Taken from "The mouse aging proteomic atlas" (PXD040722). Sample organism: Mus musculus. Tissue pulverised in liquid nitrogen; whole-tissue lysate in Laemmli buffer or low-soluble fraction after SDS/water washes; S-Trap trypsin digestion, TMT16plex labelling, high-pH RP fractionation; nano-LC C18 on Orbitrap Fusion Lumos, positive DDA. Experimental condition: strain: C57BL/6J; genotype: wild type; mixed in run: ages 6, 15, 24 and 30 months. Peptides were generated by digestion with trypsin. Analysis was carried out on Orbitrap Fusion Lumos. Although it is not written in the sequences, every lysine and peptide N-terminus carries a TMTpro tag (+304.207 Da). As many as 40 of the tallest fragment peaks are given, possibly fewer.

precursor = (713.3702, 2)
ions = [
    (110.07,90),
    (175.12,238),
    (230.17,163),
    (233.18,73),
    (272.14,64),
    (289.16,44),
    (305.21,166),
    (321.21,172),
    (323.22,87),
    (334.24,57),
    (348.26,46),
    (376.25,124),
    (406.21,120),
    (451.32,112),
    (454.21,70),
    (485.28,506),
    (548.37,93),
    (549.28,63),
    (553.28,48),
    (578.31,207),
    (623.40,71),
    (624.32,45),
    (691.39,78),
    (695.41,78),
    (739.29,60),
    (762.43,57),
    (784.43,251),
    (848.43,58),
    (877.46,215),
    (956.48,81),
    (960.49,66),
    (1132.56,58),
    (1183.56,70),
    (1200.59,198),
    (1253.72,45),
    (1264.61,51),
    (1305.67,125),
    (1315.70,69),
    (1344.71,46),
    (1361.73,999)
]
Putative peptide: ASDLADM(+15.99)INR
Confidence: 99%
Modified residues: oxidation on M7 | Mass error: +0.3 ppm | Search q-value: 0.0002 | From protein: DNA ligase 3 (Lig3, P97386) | Precursor neutral mass: 1424.726 Da | Order not fixed by the main ion series: S2-D3, M7-I8
Explained peaks: y1 = 175.12 | y2-NH3 = 272.14 | y2 = 289.16 | whole tag = 305.21 | a1 = 348.26 | b1 = 376.25 | y4-CH4SO = 485.28 | y4 = 549.28 | b3 = 578.31 | b4 = 691.39 | b5 = 762.43 | y7-CH4SO = 784.43 | y7 = 848.43 | b6 = 877.46 | b7-CH4SO = 960.49